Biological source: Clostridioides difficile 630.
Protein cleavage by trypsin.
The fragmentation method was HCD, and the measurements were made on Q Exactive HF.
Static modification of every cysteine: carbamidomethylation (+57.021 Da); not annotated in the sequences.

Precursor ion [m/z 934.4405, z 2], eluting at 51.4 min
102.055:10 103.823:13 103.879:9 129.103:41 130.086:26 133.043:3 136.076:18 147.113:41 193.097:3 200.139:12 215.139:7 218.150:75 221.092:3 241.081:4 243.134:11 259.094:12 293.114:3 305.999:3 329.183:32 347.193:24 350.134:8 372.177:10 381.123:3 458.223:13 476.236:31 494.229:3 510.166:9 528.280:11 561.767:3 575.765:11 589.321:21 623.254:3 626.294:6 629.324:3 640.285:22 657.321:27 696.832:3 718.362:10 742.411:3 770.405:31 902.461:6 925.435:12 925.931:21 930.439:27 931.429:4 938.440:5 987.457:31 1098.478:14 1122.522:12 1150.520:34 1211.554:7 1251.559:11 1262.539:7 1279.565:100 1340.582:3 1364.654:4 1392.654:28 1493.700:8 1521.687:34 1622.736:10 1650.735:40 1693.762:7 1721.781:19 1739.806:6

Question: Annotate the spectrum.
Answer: 102.055 E immonium, 129.103 y1-18, 130.086 y1-17, 133.043 C(cam) immonium, 136.076 Y immonium, 147.113 y1, 193.097 internal-GY-28, 200.139 y2-18, 215.139 internal-EL-28, 218.150 y2, 221.092 internal-GY, 241.081 internal-EE-18, 243.134 internal-EL, 259.094 internal-EE, 293.114 internal-YE, 329.183 y3-18, 347.193 y3, 350.134 internal-GYE, 372.177 internal-ELE, 381.123 internal-CGY, 458.223 y4-18, 476.236 y4, 494.229 b8^2, 510.166 internal-CGYE, 528.280 b4, 575.765 b9^2, 589.321 y5, 629.324 a5, 640.285 b10^2, 657.321 b5, 696.832 b11^2, 718.362 y6, 742.411 a6, 770.405 b6, 925.435 precursor-18^2, 925.931 precursor-17^2, 930.439 b7, 938.440 y8, 987.457 b8, 1098.478 y9, 1122.522 a9, 1150.520 b9, 1211.554 y10, 1262.539 b10-17, 1279.565 b10, 1364.654 a11, 1392.654 b11, 1493.700 a12, 1521.687 b12, 1622.736 a13, 1650.735 b13, 1693.762 y14-18, 1721.781 b14

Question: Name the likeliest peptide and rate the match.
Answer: RELEEICGYEIEEAK [almost certain]